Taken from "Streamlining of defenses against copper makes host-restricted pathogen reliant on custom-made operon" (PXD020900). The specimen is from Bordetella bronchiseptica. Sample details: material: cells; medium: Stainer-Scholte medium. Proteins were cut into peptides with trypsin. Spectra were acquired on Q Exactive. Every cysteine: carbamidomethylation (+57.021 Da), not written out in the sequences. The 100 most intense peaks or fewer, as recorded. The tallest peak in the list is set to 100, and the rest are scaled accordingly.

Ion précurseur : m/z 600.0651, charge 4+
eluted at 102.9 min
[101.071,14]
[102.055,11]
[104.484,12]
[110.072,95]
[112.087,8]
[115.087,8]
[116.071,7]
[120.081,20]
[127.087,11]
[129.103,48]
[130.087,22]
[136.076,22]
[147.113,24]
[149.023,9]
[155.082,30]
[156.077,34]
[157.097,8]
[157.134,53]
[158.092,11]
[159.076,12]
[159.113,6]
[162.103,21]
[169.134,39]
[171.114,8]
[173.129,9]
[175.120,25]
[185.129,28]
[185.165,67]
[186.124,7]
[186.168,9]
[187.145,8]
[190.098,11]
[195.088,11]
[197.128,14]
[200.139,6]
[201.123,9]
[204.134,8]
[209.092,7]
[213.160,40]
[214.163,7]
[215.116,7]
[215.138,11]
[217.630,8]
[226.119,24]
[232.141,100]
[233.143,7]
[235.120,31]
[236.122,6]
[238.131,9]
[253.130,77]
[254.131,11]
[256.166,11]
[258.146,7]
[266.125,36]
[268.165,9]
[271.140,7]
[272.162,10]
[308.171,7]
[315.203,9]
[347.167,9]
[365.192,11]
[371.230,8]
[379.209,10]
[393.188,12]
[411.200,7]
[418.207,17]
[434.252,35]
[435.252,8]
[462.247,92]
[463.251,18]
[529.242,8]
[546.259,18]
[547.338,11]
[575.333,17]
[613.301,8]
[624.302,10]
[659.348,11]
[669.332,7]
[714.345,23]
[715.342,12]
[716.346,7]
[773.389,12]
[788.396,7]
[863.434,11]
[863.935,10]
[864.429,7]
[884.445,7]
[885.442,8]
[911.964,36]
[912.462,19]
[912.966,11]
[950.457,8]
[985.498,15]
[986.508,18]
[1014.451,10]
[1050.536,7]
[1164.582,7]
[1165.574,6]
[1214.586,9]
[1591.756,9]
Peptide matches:
* PVAGHIPGALNRPNTENLQADGR - confident
Formula: C101H165N35O33
Monoisotopic mass: 2396.2309 Da
Share of listed intensity explained: 45%
Bond coverage: 13 of 22
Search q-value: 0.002
Order not shown by the fragments: P1-V2, G4-H5, G8-R12, P13-E16
Peak identities:
Imm-Q 101.07
Imm-E 102.06
Imm-H 110.07
Imm-R-NH3 112.09
y1-NH3 158.09
a2 169.13
y1 175.12
b2 197.13
y2-NH3 215.12
PGA internal 226.12
y2 232.14
y2 13C 233.14
AGH internal 266.13
b3 268.17
GHI internal 308.17
y3 347.17
VAGH internal 365.19
AGHI internal 379.21
y4 418.21
a5 434.25
a5 13C 435.25
b5 462.25
b5 13C 463.25
y5-NH3 529.24
y5 546.26
a6 547.34
b6 575.33
y6 659.35
y7 773.39
y16++ 863.43
y16++ 13C 863.94
y16++ 13C2 864.43
y17++ 911.96
y17++ 13C 912.46
y17++ 13C2 912.97
y11 1214.59